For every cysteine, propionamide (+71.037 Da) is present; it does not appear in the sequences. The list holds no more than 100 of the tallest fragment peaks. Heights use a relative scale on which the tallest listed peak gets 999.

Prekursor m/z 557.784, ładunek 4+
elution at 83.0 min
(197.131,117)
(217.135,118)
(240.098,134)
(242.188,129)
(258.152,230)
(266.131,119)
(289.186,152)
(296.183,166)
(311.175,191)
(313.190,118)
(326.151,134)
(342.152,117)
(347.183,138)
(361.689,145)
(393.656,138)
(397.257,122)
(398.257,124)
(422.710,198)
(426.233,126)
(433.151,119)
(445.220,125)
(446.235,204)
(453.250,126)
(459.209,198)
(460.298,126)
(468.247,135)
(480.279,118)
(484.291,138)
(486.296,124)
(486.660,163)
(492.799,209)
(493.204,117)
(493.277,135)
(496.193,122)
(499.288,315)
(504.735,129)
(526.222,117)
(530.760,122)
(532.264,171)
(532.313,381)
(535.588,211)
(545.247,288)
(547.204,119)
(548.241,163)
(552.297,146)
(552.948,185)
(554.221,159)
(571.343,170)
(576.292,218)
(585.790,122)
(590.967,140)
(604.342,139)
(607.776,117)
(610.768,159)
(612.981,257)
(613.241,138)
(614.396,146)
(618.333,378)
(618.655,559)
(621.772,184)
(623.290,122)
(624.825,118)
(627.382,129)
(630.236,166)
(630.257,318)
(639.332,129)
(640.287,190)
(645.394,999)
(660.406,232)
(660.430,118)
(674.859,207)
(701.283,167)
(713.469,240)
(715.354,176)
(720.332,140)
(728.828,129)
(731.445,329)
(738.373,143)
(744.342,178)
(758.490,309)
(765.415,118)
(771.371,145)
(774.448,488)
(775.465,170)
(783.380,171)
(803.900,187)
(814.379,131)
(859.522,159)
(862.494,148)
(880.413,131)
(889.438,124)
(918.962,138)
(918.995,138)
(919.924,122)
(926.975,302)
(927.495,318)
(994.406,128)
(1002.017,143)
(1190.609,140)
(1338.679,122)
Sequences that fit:
  MPFPVNHGASSEDTLLKDAAK	almost certain
Modifications: none
Formula: C97H154N26O32S
Theoretical neutral mass: 2227.0943 Da
Bond coverage: 11 of 20
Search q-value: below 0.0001
Precursor neutral mass: 2227.107 Da
Interpreted peaks: y3+ at 289.186; y5+ at 532.313; y10++ at 552.297; y16+++ at 552.948; y6-H2O+ at 627.382; y12++ at 639.332; y6+ at 645.394; y13++ at 674.859; y7+ at 758.490; y8+ at 859.522; b8+ at 880.413; y18++ at 926.975; y11+ at 1190.609

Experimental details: Sampled organism(s): Homo sapiens. Conditions of this sample: material: cerebral cortex; clinical group: Alzheimer disease; extract: sarkosyl-insoluble fraction. Enzyme: trypsin. Measured on timsTOF Pro.